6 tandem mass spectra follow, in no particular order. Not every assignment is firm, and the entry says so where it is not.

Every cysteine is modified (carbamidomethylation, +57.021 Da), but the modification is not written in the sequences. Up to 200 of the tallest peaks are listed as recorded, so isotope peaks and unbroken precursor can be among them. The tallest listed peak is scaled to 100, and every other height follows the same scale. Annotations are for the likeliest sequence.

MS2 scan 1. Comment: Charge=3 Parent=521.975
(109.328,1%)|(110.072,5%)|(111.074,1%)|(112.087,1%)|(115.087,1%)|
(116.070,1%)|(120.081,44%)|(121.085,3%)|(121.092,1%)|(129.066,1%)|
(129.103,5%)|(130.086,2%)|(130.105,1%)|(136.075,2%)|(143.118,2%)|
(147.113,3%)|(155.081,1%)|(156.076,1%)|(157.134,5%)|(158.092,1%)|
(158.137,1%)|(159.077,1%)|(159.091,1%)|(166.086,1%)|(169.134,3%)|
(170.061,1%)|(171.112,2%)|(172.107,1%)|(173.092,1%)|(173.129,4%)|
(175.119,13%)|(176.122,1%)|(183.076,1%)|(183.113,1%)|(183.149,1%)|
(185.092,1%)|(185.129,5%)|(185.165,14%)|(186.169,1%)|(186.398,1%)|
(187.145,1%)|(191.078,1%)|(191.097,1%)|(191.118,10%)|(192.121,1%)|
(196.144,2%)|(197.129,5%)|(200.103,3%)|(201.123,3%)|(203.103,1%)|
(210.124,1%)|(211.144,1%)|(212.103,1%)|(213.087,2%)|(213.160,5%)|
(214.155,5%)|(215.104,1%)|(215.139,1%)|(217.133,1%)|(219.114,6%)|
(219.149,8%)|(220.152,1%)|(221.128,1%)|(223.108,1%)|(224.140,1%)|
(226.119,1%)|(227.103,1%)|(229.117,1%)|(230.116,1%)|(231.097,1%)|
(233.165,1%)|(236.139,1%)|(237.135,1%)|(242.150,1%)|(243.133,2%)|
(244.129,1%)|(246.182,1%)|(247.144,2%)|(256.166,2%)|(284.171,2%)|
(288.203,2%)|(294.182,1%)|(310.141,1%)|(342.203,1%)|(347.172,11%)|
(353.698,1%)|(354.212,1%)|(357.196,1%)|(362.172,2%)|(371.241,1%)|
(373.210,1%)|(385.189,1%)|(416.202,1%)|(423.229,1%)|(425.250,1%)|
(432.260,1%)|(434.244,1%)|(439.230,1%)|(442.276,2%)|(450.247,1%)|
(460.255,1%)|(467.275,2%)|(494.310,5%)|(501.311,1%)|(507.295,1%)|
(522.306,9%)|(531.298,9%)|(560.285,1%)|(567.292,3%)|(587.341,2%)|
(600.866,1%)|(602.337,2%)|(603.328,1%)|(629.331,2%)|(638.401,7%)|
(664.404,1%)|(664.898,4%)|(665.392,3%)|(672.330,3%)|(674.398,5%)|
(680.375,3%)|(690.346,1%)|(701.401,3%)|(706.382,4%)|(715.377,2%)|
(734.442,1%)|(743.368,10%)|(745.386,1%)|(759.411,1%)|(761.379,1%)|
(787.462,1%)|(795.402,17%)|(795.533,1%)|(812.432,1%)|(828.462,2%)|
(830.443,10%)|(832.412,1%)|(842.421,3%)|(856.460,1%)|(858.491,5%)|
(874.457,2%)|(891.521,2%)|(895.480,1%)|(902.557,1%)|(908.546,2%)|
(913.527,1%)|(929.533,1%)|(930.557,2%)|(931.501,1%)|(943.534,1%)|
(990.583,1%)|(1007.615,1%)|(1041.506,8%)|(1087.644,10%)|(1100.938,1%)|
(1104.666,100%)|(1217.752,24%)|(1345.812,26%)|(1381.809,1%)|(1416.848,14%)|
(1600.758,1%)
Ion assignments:
- 175.119: y1
- 371.241: y3
- 442.276: y4
- 638.401: y6
- 908.546: y8
- 1007.615: y9
- 1104.666: y10
- 1217.752: y11
- 1345.812: y12
- 1416.848: y13
- 219.114: b2
- 347.172: b3
- 460.255: b4
- 158.092: y1-NH3
- 354.212: y3-NH3
- 425.250: y4-NH3
- 891.521: y8-NH3
- 990.583: y9-NH3
- 1087.644: y10-NH3
- 600.866: y11-NH3^2
- 664.898: y12-NH3^2
- 191.118: a2
- 432.260: a4
- 143.118: int(VA-CO)
- 169.134: int(PV-CO)
- 171.112: int(VA)
- 172.107: int(AQ-CO)
- 183.149: int(IP-CO)
- 197.129: int(PV)
- 200.103: int(AQ)
- 211.144: int(IP)
- 214.155: int(QI-CO)
- 242.150: int(QI)
- 467.275: int(PVNR)
- 112.087: immonium R-NH3
- 120.081: immonium F
- 121.085: immonium F+i
- 176.122: y1+i
- 192.121: a2+i
ID: FAQIPVNRPVAPVR
Match probability: 99%
Elemental formula: C72H118N22O17
Calculated mass: 1562.9045 Da
From protein: Catalase (katE, A0ABY3ZCM1)
Protein positions: 370-383
Termini: one end was not made by the enzyme

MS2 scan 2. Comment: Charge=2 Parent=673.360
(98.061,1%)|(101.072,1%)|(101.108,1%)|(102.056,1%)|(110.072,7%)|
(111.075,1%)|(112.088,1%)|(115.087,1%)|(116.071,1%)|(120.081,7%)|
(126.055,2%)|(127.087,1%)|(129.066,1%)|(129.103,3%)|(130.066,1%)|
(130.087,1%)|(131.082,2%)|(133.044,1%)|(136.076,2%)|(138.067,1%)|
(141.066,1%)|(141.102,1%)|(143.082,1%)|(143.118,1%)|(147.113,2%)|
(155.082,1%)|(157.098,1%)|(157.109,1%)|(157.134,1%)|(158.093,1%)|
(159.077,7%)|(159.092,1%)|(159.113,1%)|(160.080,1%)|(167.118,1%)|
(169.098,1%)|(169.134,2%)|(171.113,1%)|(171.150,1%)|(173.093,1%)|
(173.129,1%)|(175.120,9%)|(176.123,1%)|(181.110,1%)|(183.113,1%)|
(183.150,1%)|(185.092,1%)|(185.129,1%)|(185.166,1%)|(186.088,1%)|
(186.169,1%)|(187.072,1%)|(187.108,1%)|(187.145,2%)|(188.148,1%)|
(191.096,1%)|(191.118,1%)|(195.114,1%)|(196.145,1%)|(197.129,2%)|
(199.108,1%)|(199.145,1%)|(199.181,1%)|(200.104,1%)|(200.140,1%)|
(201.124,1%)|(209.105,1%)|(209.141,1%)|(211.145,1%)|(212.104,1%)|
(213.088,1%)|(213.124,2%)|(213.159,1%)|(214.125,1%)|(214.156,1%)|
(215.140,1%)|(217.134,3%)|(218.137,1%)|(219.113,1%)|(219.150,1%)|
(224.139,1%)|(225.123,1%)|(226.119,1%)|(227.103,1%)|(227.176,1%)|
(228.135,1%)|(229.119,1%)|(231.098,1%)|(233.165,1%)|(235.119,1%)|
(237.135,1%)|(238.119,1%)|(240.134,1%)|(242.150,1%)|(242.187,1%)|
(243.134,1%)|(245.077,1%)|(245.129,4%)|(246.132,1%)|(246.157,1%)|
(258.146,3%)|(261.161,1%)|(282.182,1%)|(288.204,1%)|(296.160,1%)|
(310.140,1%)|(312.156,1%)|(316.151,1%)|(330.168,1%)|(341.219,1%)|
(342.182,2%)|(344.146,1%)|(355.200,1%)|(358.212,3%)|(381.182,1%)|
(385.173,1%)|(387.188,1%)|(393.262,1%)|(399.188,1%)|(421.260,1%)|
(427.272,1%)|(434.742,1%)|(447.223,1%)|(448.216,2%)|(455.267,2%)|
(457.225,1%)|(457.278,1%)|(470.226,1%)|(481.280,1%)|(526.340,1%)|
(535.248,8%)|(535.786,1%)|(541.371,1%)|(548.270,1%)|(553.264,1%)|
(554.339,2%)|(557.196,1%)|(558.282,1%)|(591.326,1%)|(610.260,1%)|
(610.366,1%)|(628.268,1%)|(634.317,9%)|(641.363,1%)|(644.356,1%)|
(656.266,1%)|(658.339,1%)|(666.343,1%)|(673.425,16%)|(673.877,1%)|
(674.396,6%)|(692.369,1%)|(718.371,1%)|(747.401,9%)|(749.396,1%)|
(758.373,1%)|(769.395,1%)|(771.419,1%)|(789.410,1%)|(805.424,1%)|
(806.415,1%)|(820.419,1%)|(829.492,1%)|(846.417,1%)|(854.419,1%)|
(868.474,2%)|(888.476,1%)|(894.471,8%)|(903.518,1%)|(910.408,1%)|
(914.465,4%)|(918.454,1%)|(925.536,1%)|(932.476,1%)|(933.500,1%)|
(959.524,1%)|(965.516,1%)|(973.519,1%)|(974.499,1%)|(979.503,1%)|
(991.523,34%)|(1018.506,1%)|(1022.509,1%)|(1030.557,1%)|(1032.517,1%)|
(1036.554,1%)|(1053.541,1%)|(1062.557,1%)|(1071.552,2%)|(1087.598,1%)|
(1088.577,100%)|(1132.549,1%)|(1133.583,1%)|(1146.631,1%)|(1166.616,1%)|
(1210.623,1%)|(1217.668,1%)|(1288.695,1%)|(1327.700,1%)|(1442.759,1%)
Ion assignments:
- 175.120: y1
- 448.216: y4
- 535.248: y5
- 634.317: y6
- 747.401: y7
- 894.471: y8
- 991.523: y9
- 1088.577: y10
- 159.077: b2
- 258.146: b3
- 355.200: b4
- 157.109: y1-H2O
- 158.093: y1-NH3
- 973.519: y9-H2O
- 974.499: y9-NH3
- 1071.552: y10-NH3
- 535.786: y10-H2O^2
- 141.066: b2-H2O
- 240.134: b3-H2O
- 131.082: a2
- 143.118: int(AV-CO)
- 159.113: int(VS-CO)
- 167.118: int(PP-CO)
- 169.098: int(VS-H2O)
- 169.134: int(VP-CO)
- 171.113: int(AV)
- 185.166: int(LV-CO)
- 187.072: int(AD)
- 187.108: int(VS)
- 195.114: int(PP)
- 197.129: int(VP)
- 213.159: int(LV)
- 217.134: int(PF-CO)
- 233.165: int(FL-CO)
- 245.129: int(PF)
- 261.161: int(FL)
- 342.182: int(PPF)
- 358.212: int(PFL)
- 455.267: int(PPFL)
- 554.339: int(PPFLV)
- 641.363: int(PPFLVS)
- 112.088: immonium R-NH3
- 120.081: immonium F
- 160.080: b2+i
- 176.123: y1+i
- 186.169: int(LV-CO)+i
- 218.137: int(PF-CO)+i
- 246.132: int(PF)+i
ID: SAVPPFLVSSADR
Match probability: 99%
Elemental formula: C60H96N16O19
Calculated mass: 1344.7038 Da
From protein: Glutathione-regulated potassium-efflux system ancillary protein KefF (kefF, A0ABY3Z1J0)
Protein positions: 185-197
Termini: one end was not made by the enzyme

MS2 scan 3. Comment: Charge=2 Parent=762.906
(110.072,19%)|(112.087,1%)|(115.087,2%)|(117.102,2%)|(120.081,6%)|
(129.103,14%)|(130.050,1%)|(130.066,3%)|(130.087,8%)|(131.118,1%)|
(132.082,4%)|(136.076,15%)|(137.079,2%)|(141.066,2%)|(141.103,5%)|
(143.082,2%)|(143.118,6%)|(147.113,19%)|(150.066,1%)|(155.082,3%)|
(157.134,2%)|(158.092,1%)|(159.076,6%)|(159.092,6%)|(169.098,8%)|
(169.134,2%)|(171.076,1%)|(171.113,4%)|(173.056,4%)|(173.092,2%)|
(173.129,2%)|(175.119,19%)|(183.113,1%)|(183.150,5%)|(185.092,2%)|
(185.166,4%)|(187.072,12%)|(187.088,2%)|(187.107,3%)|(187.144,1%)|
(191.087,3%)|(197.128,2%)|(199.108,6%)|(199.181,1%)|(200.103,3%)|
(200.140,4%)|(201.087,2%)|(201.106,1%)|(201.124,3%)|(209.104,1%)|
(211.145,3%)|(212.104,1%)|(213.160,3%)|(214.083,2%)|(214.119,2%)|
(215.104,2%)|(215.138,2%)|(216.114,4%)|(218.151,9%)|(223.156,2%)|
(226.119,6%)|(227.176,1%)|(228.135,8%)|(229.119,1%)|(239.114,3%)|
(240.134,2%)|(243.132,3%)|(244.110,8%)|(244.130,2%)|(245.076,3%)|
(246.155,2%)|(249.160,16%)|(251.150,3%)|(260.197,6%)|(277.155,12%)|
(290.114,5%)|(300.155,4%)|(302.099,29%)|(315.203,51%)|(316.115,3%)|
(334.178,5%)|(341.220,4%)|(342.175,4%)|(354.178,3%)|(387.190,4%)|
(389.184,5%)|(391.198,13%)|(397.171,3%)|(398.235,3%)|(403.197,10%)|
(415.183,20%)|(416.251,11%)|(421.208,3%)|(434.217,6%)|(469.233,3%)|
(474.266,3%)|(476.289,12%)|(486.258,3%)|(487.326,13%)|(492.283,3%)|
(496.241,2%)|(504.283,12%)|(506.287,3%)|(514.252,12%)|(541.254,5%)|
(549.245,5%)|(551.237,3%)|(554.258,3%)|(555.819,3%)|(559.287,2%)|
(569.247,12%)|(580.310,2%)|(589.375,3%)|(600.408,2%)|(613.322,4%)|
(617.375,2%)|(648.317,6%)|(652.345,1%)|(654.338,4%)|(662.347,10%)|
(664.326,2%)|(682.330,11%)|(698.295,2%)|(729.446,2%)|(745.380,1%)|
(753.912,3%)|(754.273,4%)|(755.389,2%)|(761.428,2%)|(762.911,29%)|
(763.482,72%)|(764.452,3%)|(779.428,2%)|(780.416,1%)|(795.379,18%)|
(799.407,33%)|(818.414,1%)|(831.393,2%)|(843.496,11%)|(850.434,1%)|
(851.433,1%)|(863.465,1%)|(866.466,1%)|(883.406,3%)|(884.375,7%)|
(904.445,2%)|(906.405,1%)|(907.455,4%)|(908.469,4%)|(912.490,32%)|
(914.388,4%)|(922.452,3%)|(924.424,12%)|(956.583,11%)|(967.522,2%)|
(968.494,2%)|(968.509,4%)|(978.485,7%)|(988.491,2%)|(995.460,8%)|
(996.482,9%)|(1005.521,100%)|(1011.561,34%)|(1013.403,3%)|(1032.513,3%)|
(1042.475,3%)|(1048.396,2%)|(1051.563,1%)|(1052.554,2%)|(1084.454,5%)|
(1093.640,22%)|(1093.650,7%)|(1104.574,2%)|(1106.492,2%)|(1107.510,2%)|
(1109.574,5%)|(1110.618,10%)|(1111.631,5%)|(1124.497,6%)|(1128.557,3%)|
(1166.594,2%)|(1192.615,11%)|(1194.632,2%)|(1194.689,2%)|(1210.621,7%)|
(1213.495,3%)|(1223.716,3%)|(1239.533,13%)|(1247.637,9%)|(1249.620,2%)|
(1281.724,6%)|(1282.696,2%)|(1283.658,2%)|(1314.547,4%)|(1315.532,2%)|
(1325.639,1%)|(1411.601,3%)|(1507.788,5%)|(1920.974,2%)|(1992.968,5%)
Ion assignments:
- 147.113: y1
- 218.151: y2
- 315.203: y3
- 416.251: y4
- 729.446: y7
- 843.496: y8
- 956.583: y9
- 1093.640: y10
- 1194.689: y11
- 1281.724: y12
- 244.110: b2
- 569.247: b5
- 682.330: b6
- 883.406: b8
- 996.482: b9
- 1109.574: b10
- 1210.621: b11
- 654.338: b12^2
- 129.103: y1-H2O
- 130.087: y1-NH3
- 200.140: y2-H2O
- 201.124: y2-NH3
- 398.235: y4-H2O
- 551.237: b5-H2O
- 664.326: b6-H2O
- 978.485: b9-H2O
- 1192.615: b11-H2O
- 216.114: a2
- 541.254: a5
- 968.494: a9
- 753.912: precursor-H2O^2
- 762.911: precursor^2
- 110.072: immonium H
- 159.092: immonium W
ID: GWSTHINSLLTPAK
Match probability: 90%
Elemental formula: C69H109N19O20
Calculated mass: 1523.8096 Da
From protein: Uncharacterized protein (SRIMR7_21585, A0ABY3Z4Q3)
Protein positions: 411-424

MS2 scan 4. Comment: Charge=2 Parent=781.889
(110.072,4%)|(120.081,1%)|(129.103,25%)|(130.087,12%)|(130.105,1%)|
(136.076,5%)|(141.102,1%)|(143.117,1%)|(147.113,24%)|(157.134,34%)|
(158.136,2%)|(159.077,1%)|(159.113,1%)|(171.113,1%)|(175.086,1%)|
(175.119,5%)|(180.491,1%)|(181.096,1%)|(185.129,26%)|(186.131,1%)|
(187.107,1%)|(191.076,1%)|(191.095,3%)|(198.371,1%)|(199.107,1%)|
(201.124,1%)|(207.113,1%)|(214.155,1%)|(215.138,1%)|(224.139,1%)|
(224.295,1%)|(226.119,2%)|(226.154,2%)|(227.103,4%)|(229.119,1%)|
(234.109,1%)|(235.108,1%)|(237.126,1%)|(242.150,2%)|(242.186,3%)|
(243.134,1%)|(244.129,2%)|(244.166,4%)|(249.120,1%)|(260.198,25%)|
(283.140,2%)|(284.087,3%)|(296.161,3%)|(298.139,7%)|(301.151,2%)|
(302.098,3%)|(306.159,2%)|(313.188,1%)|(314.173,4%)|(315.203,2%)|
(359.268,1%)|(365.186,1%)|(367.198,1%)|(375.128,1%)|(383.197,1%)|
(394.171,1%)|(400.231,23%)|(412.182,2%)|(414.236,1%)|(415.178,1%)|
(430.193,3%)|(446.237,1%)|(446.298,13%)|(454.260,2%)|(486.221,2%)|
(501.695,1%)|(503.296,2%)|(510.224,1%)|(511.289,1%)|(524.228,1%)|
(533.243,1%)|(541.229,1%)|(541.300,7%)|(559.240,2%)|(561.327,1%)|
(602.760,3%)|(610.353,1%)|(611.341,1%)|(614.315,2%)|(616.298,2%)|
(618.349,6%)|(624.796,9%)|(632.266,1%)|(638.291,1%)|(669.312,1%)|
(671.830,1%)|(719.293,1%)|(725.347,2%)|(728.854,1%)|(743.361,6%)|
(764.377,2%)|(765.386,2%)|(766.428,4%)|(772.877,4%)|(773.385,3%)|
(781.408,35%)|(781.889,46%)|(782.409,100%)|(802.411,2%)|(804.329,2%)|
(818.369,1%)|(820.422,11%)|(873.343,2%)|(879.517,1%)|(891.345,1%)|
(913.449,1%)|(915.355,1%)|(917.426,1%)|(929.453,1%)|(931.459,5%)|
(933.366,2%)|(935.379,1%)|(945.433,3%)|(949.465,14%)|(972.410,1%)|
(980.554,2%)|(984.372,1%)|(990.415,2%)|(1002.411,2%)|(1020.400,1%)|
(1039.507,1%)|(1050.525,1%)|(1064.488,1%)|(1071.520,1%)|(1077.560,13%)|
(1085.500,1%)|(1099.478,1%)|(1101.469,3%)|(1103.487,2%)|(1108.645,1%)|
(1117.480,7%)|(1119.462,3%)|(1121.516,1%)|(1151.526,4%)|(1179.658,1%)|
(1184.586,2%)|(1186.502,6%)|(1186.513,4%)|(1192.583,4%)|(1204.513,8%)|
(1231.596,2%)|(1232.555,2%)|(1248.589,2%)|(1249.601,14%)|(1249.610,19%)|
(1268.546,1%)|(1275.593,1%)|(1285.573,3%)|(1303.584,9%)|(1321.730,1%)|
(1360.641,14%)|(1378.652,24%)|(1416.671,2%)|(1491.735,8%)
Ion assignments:
- 147.113: y1
- 260.198: y2
- 359.268: y3
- 446.298: y4
- 561.327: y5
- 618.349: y6
- 820.422: y7
- 949.465: y8
- 1077.560: y9
- 1192.583: y10
- 1249.610: y11
- 1378.652: y12
- 1491.735: y13
- 185.129: b2
- 314.173: b3
- 486.221: b5
- 614.315: b6
- 743.361: b7
- 945.433: b8
- 1117.480: b10
- 559.240: b10^2
- 1204.513: b11
- 602.760: b11^2
- 1303.584: b12
- 1416.671: b13
- 129.103: y1-H2O
- 130.087: y1-NH3
- 242.186: y2-H2O
- 802.411: y7-H2O
- 931.459: y8-H2O
- 1231.596: y11-H2O
- 616.298: y11-H2O^2
- 1360.641: y12-H2O
- 296.161: b3-H2O
- 725.347: b7-H2O
- 1099.478: b10-H2O
- 1186.502: b11-H2O
- 1285.573: b12-H2O
- 157.134: a2
- 1275.593: a12
- 781.889: precursor^2
- 159.113: int(SV-CO)
- 187.107: int(SV)
- 215.138: int(LE-CO)
- 243.134: int(LE)
- 244.129: int(DK)
- 284.087: int(EGD-H2O)
- 301.151: int(GDK)
- 302.098: int(EGD)
- 375.128: int(W[Oxidation]GD)
- 430.193: int(EGDK)
- 130.105: y1-H2O+i
- 158.136: a2+i
- 186.131: b2+i
ID: ALEGDKEW[Oxidation]GDSVLK
Match probability: 90%
Elemental formula: C68H107N17O25
Calculated mass: 1561.7624 Da
From protein: Elongation factor Tu (tuf2, A0ABY3Z539)
Protein positions: 180-193

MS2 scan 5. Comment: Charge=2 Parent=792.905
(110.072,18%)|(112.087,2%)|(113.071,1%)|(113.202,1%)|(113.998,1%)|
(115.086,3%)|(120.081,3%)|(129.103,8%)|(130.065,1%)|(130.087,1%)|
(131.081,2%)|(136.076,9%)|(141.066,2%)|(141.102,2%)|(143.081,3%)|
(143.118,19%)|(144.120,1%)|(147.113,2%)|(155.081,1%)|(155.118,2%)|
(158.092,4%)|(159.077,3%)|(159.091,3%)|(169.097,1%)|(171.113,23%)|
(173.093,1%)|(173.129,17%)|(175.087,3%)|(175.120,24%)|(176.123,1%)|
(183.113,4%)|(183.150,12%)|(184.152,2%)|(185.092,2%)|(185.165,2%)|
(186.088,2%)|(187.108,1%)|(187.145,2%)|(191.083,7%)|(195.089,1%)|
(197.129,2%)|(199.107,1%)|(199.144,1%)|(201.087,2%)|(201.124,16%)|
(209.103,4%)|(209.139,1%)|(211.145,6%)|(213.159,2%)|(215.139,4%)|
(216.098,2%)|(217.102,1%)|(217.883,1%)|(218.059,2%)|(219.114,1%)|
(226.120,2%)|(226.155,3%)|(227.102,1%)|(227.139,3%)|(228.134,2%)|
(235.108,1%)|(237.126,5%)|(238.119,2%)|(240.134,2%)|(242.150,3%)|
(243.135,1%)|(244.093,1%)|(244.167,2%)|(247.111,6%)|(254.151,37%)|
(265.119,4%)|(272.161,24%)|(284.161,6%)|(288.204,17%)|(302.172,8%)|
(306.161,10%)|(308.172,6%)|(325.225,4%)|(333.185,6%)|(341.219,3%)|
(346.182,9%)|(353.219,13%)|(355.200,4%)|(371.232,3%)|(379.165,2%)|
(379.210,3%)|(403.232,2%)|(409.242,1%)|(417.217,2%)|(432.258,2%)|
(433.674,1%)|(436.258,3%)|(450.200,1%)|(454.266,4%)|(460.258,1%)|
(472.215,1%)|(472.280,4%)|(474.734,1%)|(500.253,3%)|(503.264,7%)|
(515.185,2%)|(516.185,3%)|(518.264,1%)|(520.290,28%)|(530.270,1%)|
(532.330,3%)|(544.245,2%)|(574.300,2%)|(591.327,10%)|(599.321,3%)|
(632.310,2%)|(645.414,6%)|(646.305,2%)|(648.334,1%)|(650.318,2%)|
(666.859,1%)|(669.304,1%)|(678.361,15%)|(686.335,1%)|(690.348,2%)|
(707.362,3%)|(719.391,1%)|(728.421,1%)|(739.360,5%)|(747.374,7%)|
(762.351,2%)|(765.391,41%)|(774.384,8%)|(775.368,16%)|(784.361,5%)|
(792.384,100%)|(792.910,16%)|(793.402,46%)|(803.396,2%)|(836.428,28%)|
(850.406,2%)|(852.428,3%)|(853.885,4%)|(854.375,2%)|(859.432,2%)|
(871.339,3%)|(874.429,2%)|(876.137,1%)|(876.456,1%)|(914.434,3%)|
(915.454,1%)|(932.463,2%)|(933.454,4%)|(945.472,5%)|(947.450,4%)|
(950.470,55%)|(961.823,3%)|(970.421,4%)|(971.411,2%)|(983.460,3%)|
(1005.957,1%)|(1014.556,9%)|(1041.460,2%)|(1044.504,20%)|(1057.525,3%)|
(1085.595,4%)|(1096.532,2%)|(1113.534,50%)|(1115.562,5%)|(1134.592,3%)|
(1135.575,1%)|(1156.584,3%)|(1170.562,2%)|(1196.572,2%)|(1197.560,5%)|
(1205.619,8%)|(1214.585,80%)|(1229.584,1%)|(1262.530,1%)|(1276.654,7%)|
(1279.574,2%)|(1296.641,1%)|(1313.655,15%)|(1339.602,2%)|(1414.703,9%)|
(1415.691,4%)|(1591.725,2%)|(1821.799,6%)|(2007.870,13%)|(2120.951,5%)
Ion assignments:
- 175.120: y1
- 520.290: y4
- 591.327: y5
- 678.361: y6
- 765.391: y7
- 836.428: y8
- 950.470: y9
- 1113.534: y10
- 1214.585: y11
- 1313.655: y12
- 1414.703: y13
- 171.113: b2
- 272.161: b3
- 371.232: b4
- 472.280: b5
- 158.092: y1-NH3
- 503.264: y4-NH3
- 574.300: y5-NH3
- 747.374: y7-H2O
- 932.463: y9-H2O
- 933.454: y9-NH3
- 1196.572: y11-H2O
- 1197.560: y11-NH3
- 254.151: b3-H2O
- 353.219: b4-H2O
- 454.266: b5-H2O
- 803.396: b8-NH3
- 143.118: a2
- 244.167: a3
- 792.910: precursor^2
- 131.081: int(AS-CO)
- 141.066: int(AS-H2O)
- 141.102: int(AP-CO)
- 159.077: int(AS)
- 169.097: int(AP)
- 173.129: int(VT-CO)
- 183.113: int(VT-H2O)
- 186.088: int(NA)
- 199.107: int(PT)
- 201.124: int(VT)
- 237.126: int(TY-CO)
- 247.111: int(TY-H2O)
- 265.119: int(TY)
- 284.161: int(TVT-H2O)
- 302.172: int(TVT)
- 379.165: int(TYN)
- 417.217: int(APTF)
- 450.200: int(TYNA)
- 112.087: immonium R-NH3
- 120.081: immonium F
- 136.076: immonium Y
- 144.120: a2+i
- 176.123: y1+i
ID: AVTVTYNASSAPTFR
Match probability: 99%
Elemental formula: C70H109N19O23
Calculated mass: 1583.7944 Da
From protein: Extracellular small neutral protease (snpA1, A0ABY3YSY9)
Protein positions: 81-95
Termini: one end was not made by the enzyme

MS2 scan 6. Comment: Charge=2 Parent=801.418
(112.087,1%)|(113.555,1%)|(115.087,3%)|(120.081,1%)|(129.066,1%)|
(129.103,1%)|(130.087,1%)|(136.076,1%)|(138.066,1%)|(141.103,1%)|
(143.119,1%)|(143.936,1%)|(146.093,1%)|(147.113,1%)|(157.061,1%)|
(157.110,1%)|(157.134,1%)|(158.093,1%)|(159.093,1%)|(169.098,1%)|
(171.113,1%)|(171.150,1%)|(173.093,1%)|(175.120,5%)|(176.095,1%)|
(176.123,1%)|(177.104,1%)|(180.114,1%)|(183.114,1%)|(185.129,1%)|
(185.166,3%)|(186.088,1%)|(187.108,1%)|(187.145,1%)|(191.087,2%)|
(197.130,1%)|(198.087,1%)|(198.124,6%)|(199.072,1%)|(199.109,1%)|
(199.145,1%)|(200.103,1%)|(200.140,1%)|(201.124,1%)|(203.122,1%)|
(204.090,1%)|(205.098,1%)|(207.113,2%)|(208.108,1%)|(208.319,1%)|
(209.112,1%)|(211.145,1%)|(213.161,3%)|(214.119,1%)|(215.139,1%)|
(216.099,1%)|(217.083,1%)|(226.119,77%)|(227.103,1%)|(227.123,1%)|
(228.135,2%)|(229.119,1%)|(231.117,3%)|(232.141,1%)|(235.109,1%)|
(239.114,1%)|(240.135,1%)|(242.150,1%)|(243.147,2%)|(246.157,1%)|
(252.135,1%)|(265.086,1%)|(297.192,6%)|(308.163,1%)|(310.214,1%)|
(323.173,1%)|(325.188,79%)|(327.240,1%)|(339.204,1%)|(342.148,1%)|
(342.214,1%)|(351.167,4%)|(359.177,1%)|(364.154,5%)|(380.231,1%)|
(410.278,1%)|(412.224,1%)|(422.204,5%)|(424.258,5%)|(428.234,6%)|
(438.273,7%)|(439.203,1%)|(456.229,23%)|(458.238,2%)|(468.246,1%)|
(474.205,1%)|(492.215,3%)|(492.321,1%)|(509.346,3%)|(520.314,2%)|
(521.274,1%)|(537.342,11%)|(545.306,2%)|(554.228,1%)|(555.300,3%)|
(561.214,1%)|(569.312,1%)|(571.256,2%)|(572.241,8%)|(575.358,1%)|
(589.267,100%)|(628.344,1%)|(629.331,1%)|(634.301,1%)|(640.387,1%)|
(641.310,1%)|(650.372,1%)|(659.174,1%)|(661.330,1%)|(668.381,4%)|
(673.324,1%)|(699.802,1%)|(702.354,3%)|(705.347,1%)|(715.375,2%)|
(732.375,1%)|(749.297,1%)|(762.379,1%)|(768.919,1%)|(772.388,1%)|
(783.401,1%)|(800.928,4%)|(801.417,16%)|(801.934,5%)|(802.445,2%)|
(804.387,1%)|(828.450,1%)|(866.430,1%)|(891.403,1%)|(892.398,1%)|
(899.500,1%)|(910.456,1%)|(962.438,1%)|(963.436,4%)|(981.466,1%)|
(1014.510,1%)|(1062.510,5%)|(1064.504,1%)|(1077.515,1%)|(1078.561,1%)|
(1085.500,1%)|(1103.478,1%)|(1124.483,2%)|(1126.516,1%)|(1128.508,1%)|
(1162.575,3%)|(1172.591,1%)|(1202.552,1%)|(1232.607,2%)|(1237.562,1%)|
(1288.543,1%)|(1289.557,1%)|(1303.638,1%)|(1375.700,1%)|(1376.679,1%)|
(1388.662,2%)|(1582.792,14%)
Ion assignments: nothing assigned
ID: not identified

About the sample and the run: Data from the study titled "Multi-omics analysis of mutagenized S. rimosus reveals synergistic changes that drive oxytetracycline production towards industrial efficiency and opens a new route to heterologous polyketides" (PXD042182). Origin (species): Streptomyces rimosus subsp. rimosus. The protease here was trypsin. Spectra from Q Exactive HF. Fragments with a clear isotope pattern were recalculated as singly charged ions.